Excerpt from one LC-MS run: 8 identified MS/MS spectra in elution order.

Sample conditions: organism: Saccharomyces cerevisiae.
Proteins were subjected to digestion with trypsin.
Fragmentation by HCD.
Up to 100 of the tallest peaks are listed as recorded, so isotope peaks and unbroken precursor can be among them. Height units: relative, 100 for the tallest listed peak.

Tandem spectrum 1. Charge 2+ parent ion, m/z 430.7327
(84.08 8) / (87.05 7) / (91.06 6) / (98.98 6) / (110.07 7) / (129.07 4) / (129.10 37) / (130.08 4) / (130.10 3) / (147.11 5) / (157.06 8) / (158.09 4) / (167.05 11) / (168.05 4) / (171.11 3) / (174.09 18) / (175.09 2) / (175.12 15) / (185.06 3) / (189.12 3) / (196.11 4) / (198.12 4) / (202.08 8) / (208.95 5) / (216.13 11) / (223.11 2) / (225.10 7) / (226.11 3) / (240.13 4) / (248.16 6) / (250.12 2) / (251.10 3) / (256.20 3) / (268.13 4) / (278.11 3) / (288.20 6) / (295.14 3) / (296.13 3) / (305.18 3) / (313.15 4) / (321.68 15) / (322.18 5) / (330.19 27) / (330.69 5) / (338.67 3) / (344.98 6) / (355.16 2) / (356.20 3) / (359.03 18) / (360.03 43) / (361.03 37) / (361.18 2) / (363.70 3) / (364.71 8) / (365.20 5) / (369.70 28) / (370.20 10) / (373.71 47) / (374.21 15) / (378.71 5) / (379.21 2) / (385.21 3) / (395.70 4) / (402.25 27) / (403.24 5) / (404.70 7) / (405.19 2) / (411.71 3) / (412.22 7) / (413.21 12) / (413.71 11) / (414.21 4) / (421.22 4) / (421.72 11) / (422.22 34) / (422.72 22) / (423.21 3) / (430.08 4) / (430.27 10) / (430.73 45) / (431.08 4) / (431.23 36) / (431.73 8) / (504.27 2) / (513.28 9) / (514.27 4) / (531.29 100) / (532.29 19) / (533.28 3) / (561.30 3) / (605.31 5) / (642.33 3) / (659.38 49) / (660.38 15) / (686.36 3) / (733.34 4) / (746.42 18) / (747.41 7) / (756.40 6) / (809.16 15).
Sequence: NSKENLR (near certain)
Calculated mass: 859.4512 Da | Bond coverage: 6 of 6 | Order not shown by the fragments: none
Identified fragments: 175.12 y(1), 288.20 y(2), 402.25 y(3), 531.29 y(4), 659.38 y(5), 330.19 y(5) 2+, 746.42 y(6), 373.71 y(6) 2+, 202.08 b(2), 158.09 y(1)-NH3, 513.28 y(4)-H2O, 514.27 y(4)-NH3, 321.68 y(5)-NH3 2+, 364.71 y(6)-H2O 2+, 185.06 b(2)-NH3, 313.15 b(3)-NH3, 87.05 a(1), 174.09 a(2), 421.72 p-H2O 2+, 422.22 p-NH3 2+, 430.73 p 2+, 198.12 int(SK-H2O), 216.13 int(SK), 84.08 immonium K-NH3, 175.09 a(2) iso1, 322.18 y(5)-NH3 2+ iso1, 330.69 y(5) 2+ iso1, 374.21 y(6) 2+ iso1, 422.72 p-NH3 2+ iso1, 431.23 p 2+ iso1, 532.29 y(4) iso1, 660.38 y(5) iso1

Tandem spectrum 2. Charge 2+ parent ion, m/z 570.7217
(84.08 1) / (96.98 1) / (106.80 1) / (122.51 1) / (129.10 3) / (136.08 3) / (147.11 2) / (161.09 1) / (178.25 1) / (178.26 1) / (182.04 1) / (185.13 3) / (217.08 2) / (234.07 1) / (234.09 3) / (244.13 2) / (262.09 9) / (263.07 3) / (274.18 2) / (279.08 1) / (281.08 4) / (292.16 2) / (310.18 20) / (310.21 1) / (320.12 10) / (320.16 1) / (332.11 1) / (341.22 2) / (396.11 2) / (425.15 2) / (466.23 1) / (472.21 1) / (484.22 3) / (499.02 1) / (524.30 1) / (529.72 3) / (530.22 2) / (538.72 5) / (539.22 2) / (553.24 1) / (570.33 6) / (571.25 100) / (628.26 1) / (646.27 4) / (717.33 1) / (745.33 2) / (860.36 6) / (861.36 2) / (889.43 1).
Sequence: KDTEGDVDM(+15.99)D (very likely)
Calculated mass: 1139.4288 Da | Bond coverage: 4 of 9 | Order not shown by the fragments: K1-D2, T3-D6, M9-D10
Identified fragments: 281.08 y(2), 396.11 y(3), 244.13 b(2), 646.27 b(6), 745.33 b(7), 860.36 b(8), 217.08 y(2)-CH4SO, 263.07 y(2)-H2O, 332.11 y(3)-CH4SO, 628.26 b(6)-H2O, 717.33 a(7), 538.72 p-CH4SO 2+, 84.08 immonium K-NH3, 539.22 p-CH4SO 2+ iso1, 861.36 b(8) iso1

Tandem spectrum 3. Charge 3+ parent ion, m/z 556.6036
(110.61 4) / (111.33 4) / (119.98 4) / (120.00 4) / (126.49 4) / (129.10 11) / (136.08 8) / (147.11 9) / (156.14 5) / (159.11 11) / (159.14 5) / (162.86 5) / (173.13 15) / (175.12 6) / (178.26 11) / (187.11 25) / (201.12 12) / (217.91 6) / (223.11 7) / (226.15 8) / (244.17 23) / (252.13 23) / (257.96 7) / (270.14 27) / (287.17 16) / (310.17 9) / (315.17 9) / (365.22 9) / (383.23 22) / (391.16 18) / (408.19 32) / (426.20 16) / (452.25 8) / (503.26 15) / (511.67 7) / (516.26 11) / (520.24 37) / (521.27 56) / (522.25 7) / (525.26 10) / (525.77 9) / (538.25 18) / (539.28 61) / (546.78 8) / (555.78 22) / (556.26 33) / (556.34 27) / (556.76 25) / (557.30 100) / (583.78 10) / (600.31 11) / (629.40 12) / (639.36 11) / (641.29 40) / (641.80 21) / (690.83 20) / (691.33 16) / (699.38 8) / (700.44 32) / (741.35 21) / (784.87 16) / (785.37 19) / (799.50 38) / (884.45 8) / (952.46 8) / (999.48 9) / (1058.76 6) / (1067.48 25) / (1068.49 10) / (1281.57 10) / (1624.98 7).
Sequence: VSTVDVDGTTSKDSEK (near certain)
Calculated mass: 1666.7897 Da | Bond coverage: 8 of 15 | Order not shown by the fragments: G8-E15
Identified fragments: 147.11 y(1), 952.46 y(9), 1067.48 y(10), 583.78 y(11) 2+, 1281.57 y(12), 641.29 y(12) 2+, 690.83 y(13) 2+, 741.35 y(14) 2+, 784.87 y(15) 2+, 187.11 b(2), 129.10 y(1)-H2O, 270.14 b(3)-H2O, 159.11 a(2), 641.80 y(12) 2+ iso1, 691.33 y(13) 2+ iso1, 785.37 y(15) 2+ iso1, 1068.49 y(10) iso1

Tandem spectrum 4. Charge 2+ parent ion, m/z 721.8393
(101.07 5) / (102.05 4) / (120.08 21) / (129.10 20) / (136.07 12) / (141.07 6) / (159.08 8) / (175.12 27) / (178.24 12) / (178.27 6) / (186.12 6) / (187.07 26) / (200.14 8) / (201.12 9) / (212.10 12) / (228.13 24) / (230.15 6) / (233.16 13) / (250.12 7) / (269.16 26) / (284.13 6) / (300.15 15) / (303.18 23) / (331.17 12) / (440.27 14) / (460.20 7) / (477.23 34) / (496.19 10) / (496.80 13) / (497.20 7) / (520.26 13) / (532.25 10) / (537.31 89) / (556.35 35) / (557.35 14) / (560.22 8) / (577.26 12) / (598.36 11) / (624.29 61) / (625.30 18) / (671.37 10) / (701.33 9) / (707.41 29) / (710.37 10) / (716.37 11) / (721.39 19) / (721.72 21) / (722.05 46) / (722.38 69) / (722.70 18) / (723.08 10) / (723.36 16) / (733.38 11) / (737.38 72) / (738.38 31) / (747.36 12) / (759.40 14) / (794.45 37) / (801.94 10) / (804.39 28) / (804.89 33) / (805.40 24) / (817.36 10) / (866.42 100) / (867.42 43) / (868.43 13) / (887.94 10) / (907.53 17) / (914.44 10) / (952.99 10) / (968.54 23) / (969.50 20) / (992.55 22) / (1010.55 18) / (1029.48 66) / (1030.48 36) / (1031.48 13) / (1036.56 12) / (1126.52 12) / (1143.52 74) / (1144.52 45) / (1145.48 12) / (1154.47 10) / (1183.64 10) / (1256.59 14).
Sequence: GEINYELFC[+71.0371]GAR (very likely)
Identified fragments: 175.12 y(1), 303.18 y(3), 477.23 y(4), 624.29 y(5), 737.38 y(6), 866.42 y(7), 1029.48 y(8), 1143.52 y(9), 1256.59 y(10), 187.07 b(2), 300.15 b(3), 577.26 b(5), 460.20 y(4)-NH3, 159.08 a(2), 228.13 int(IN), 102.05 immonium E, 120.08 immonium F, 136.07 immonium Y, 625.30 y(5) iso1, 738.38 y(6) iso1, 867.42 y(7) iso1, 868.43 y(7) iso2, 1030.48 y(8) iso1, 1031.48 y(8) iso2, 1144.52 y(9) iso1

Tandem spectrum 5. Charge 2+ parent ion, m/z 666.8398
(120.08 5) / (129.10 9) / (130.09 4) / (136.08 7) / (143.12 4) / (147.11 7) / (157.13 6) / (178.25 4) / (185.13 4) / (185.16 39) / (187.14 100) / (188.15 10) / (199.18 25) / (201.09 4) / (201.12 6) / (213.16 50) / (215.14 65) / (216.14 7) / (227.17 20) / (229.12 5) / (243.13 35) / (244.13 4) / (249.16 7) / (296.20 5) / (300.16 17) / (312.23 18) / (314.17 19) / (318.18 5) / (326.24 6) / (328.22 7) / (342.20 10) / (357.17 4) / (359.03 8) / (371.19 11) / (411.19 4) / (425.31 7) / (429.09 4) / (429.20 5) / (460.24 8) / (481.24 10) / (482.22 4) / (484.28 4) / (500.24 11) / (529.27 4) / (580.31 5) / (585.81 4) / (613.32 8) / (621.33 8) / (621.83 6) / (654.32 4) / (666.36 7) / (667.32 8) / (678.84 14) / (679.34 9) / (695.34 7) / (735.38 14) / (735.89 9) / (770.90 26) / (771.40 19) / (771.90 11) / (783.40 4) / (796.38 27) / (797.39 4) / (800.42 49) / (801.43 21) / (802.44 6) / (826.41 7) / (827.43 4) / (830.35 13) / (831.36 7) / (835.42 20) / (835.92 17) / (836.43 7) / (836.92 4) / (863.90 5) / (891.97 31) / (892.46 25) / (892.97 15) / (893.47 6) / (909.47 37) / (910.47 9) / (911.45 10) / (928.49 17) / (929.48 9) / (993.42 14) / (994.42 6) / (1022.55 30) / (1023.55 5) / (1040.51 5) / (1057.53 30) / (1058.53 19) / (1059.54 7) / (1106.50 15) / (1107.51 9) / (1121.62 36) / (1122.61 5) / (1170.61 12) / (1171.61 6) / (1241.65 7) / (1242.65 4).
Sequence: LLLYYEDEFK (very likely)
Calculated mass: 1331.6649 Da | Bond coverage: 4 of 9 | Order not shown by the fragments: Y5-F9
Identified fragments: 147.11 y(1), 830.35 y(6), 993.42 y(7), 1106.50 y(8), 227.17 b(2), 129.10 y(1)-H2O, 130.09 y(1)-NH3, 199.18 a(2), 120.08 immonium F, 136.08 immonium Y, 831.36 y(6) iso1, 994.42 y(7) iso1, 1107.51 y(8) iso1
Further peaks fit a co-eluting peptide: VIVILTDVYGNK (2+), giving 213.16 b(2), 312.23 b(3), 318.18 y(3), 425.31 b(4), 481.24 y(4), 580.31 y(5), 695.34 y(6), 796.38 y(7), 909.47 y(8), 1022.55 y(9), 1121.62 y(10)

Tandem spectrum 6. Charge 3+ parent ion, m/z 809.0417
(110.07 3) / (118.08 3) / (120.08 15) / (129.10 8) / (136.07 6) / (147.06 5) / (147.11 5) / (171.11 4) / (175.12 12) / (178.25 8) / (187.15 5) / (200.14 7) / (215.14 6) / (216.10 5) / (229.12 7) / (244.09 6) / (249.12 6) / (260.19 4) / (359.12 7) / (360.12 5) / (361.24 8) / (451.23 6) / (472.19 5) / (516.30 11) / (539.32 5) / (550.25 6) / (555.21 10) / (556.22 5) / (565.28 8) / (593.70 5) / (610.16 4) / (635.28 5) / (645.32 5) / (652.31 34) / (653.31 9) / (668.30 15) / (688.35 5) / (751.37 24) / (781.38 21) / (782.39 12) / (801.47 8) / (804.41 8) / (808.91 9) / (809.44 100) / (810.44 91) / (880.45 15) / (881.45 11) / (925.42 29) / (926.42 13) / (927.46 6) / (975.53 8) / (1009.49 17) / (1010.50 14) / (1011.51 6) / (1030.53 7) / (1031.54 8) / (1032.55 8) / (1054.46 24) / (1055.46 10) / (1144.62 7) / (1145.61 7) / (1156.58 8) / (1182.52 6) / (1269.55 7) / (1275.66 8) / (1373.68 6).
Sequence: DSSHQILVEFSQEC[+71.0371]VSNFER (very likely)
Identified fragments: 175.12 y(1), 451.23 y(3), 565.28 y(4), 652.31 y(5), 751.37 y(6), 925.42 y(7), 1054.46 y(8), 1182.52 y(9), 1269.55 y(10), 635.28 y(10) 2+, 555.21 b(5), 668.30 b(6), 781.38 b(7), 880.45 b(8), 1009.49 b(9), 1156.58 b(10), 927.46 y(15)-NH3 2+, 216.10 int(SQ), 229.12 int(VE), 110.07 immonium H, 120.08 immonium F, 556.22 b(5) iso1, 653.31 y(5) iso1, 782.39 b(7) iso1, 881.45 b(8) iso1, 926.42 y(7) iso1, 1010.50 b(9) iso1, 1011.51 b(9) iso2, 1055.46 y(8) iso1

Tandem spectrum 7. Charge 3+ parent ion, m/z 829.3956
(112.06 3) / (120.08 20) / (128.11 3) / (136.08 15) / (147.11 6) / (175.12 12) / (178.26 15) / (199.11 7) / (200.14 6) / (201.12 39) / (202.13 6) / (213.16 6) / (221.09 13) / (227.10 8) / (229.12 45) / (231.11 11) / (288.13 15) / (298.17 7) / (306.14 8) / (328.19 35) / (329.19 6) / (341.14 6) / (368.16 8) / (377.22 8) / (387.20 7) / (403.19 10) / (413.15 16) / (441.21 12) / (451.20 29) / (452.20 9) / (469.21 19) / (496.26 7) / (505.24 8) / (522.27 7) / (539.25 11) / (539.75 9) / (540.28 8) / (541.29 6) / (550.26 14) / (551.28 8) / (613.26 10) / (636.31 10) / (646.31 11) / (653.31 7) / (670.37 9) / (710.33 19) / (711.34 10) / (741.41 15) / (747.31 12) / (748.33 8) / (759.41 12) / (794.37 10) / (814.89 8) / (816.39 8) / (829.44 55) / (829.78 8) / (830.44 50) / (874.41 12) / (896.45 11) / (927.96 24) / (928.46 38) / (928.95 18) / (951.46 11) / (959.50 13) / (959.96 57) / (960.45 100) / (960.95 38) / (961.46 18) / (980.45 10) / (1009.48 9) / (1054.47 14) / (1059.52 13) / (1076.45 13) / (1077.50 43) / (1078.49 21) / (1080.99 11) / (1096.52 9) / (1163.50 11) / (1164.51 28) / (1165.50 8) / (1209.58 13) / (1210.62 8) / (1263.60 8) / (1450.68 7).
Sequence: YGFTVPENQYDIVHLGPDFM(+15.99)K (near certain)
Calculated mass: 2485.1624 Da | Bond coverage: 11 of 20 | Order not shown by the fragments: Y1-G2, P6-E7, N8-Q9, Y10-I12, H14-L15, G16-D18, F19-M20
Identified fragments: 147.11 y(1), 441.21 y(3), 710.33 y(6), 960.45 y(8), 1059.52 y(9), 1450.68 y(12), 959.96 y(16) 2+, 1009.48 y(17) 2+, 221.09 b(2), 368.16 b(3), 469.21 b(4), 794.37 b(7), 377.22 y(3)-CH4SO, 403.19 y(7)-H2O 2+, 951.46 y(16)-NH3 2+, 451.20 b(4)-H2O, 550.26 b(5)-H2O, 288.13 int(GFT-H2O), 298.17 int(TVP), 306.14 int(GFT), 328.19 int(DIV), 120.08 immonium F, 136.08 immonium Y, 329.19 int(DIV) iso1, 452.20 b(4)-H2O iso1, 711.34 y(6) iso1, 961.46 y(8) iso1

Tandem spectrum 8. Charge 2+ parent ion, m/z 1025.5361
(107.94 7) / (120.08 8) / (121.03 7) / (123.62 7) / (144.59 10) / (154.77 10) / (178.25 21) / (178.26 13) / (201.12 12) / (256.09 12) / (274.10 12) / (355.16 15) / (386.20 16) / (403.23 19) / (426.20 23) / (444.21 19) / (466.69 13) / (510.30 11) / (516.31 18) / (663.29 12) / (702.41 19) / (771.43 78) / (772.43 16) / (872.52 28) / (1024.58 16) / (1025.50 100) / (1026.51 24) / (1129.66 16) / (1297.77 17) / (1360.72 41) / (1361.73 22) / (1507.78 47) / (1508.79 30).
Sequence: GDTVAVFGC[+71.0371]GTVGLSVIQGAK (very likely)
Identified fragments: 403.23 y(4), 516.31 y(5), 702.41 y(7), 872.52 y(9), 1129.66 y(12), 1360.72 y(14), 1507.78 y(15), 274.10 b(3), 444.21 b(5), 201.12 y(2)-NH3, 256.09 b(3)-H2O, 426.20 b(5)-H2O, 120.08 immonium F, 1361.73 y(14) iso1, 1508.79 y(15) iso1